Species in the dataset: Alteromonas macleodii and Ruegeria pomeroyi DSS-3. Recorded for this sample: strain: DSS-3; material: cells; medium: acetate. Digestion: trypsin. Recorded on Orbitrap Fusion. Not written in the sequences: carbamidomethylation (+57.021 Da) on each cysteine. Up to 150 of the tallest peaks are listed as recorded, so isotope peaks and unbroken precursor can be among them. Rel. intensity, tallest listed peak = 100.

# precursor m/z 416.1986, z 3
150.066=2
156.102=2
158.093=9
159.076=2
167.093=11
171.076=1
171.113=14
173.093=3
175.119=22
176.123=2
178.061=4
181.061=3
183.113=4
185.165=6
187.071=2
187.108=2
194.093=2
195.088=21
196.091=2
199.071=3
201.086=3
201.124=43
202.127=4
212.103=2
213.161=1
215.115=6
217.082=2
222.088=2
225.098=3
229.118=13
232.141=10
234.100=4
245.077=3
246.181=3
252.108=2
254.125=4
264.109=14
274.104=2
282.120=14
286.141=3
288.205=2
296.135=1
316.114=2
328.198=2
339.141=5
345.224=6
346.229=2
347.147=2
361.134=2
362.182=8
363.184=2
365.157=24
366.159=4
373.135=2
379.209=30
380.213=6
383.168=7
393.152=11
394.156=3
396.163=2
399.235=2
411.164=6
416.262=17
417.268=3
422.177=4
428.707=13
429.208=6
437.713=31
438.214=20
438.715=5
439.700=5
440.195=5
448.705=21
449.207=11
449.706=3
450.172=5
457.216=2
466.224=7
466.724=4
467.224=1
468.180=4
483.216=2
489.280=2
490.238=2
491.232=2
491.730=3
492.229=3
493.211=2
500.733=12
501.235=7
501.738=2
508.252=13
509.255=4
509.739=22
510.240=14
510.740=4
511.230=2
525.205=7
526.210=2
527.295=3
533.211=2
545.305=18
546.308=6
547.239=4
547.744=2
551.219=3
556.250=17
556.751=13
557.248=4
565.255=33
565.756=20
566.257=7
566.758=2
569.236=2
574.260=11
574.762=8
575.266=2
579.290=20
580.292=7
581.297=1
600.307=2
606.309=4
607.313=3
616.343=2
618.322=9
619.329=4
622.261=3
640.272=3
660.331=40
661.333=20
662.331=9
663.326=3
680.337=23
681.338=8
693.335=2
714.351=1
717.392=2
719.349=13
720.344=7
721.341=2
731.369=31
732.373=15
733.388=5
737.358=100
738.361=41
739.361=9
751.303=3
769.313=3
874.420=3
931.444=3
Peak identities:
y1 +R: 175.119
y2 +G: 232.141
y3 +F: 379.209
y4 +E: 508.252
y5 +A: 579.290
y6 +T: 680.337
y7 +G: 737.358
y8 +H: 874.420
y8 2+: 437.713
y9 +G: 931.444
y9 2+: 466.224
y10 2+ +S: 509.739
y11 2+ +E: 574.260
b2 +VE: 229.118
y1-NH3: 158.093
y2-NH3: 215.115
y3-NH3: 362.182
y4-H2O: 490.238
y7-H2O: 719.349
y8-H2O 2+: 428.707
y9-H2O 2+: 457.216
y10-H2O 2+: 500.733
y11-H2O 2+: 565.255
a2: 201.124
internal-GT: 159.076
internal-GH-CO: 167.093
internal-TA: 173.093
internal-GH: 195.088
internal-ES-H2O: 199.071
internal-AE: 201.086
internal-ES: 217.082
internal-GHG: 252.108
internal-SGH-H2O: 264.109
internal-ESG: 274.104
internal-SGH: 282.120
internal-HGT: 296.135
internal-SGHG: 339.141
internal-ESGH: 411.164
internal-TAEF: 449.207
y1 isotope: 176.123
internal-GH isotope: 196.091
a2 isotope: 202.127
y3-NH3 isotope: 363.184
y3 isotope: 380.213
y8-H2O 2+ isotope: 429.208
y8 2+ isotope: 438.214
y8 2+ 2nd isotope: 438.715
y9 2+ isotope: 466.724
y9 2+ 2nd isotope: 467.224
y10-H2O 2+ isotope: 501.235
y10-H2O 2+ 2nd isotope: 501.738
y4 isotope: 509.255
y10 2+ isotope: 510.240
y10 2+ 2nd isotope: 510.740
y11-H2O 2+ isotope: 565.756
y11-H2O 2+ 2nd isotope: 566.257
y11-H2O 2+ 3rd isotope: 566.758
y11 2+ isotope: 574.762
y11 2+ 2nd isotope: 575.266
y5 isotope: 580.292
y5 2nd isotope: 581.297
y6 isotope: 681.338
y7 isotope: 738.361
y7 2nd isotope: 739.361
Rank 1: VESGHGTAEFGR (confidence 99%)
Modified residues: none
Formula: C52H79N17O19
Calculated monoisotopic mass: 1245.5738 Da
Precursor mass error: +0.1 ppm
Bond coverage: 11 of 11
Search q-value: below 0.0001
Source protein: GMP synthase [glutamine-hydrolyzing] (guaA, Q5LRL6)
Position in protein: 100-111
Species: Ruegeria pomeroyi
Observed mass: 1245.574 Da
Order not fixed by the main ion series: none
Probably mixed in: VADEAGLR (2+), giving b2 171.113, b3 286.141, y2 288.205, y3 345.224, y4 416.262, y5 545.305, y6 660.331, y7 731.369